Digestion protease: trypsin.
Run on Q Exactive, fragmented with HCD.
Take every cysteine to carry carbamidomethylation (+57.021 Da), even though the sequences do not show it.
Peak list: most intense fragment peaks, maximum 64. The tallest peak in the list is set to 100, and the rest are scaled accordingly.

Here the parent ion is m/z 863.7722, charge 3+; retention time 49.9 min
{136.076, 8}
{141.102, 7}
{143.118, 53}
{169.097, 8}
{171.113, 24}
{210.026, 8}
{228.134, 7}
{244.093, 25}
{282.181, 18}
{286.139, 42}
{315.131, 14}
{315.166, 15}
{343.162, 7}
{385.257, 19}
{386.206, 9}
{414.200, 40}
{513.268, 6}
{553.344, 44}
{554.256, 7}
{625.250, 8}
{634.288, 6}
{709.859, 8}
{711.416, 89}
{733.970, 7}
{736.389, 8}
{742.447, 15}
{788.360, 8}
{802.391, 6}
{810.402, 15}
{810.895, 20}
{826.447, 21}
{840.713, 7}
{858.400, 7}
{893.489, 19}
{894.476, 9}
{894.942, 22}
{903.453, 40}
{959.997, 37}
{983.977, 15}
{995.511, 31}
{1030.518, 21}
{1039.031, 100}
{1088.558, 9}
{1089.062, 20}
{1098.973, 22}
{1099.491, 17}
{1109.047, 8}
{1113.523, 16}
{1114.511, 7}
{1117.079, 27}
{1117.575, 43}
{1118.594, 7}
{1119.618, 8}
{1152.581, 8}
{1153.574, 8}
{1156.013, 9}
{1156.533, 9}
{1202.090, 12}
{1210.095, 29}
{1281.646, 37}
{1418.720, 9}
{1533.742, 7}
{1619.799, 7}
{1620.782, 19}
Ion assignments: 141.102 (int. PA-CO), 143.118 (a(2)), 169.097 (int. PA), 171.113 (b(2)), 228.134 (int. NL), 244.093 (int. DAG), 282.181 (int. API), 286.139 (b(3)), 315.166 (int. AGVS), 343.162 (int. NLD), 385.257 (y(3)), 386.206 (a(5)), 414.200 (b(5)), 513.268 (b(6)), 553.344 (y(5)), 709.859 (y(14)²⁺), 711.416 (y(7)), 810.402 (y(16)²⁺), 826.447 (y(8)), 894.942 (y(18)-NH3²⁺), 903.453 (y(18)²⁺), 959.997 (y(19)²⁺), 995.511 (y(20)²⁺), 1030.518 (y(21)-NH3²⁺), 1039.031 (y(21)²⁺), 1088.558 (y(22)²⁺), 1089.062 (y(22)²⁺ 13C), 1117.079 (y(23)²⁺), 1117.575 (y(23)²⁺ 13C), 1152.581 (y(24)²⁺), 1153.574 (b(13)-H2O), 1210.095 (y(25)²⁺), 1281.646 (y(13)), 1418.720 (y(14)), 1619.799 (y(16))
Leading candidate: AVDAGVSAISVSNHGGNNLDGTPAPIR [99%]
Modifications: none; Calculated mass: 2588.2943 Da; Precursor mass error: +0.2 ppm; Explained intensity: 74%; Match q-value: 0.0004; Order not fixed by the main ion series: A1-V2, S10-V11, S12-N13, G15-L19, G21-T22, P23-A24, P25-R27